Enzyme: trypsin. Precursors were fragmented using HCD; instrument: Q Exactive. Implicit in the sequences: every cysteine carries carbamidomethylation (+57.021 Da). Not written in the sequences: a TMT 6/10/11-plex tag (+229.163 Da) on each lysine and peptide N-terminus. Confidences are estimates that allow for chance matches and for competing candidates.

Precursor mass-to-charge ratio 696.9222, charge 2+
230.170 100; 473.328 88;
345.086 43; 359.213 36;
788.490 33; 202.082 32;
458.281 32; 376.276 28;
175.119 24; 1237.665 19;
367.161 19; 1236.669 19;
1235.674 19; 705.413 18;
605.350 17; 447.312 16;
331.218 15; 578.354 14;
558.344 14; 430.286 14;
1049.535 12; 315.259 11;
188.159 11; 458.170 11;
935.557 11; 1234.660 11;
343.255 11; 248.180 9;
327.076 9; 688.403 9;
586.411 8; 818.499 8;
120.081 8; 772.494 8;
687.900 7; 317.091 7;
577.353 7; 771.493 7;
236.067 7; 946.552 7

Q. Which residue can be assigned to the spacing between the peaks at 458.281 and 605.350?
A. The gap comes to 147.069. The residue that fits is phenylalanine (F), residue mass 147.068.

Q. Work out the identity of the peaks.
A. 376.276 [y1], 447.312 [y2], 578.354 [y3], 788.490 [y5], 935.557 [y6], 359.213 [b1], 458.281 [b2], 605.350 [b3], 331.218 [a1], 430.286 [a2], 577.353 [a3], 688.403 [precursor-NH3 2+], 120.081 [imm. F], 230.170 [tag ion]

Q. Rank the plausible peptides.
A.
  EVFPIMAK, probability 99%

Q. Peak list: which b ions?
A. b1, b2 and b3.

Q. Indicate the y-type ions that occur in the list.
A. y1, y2, y3, y5 and y6.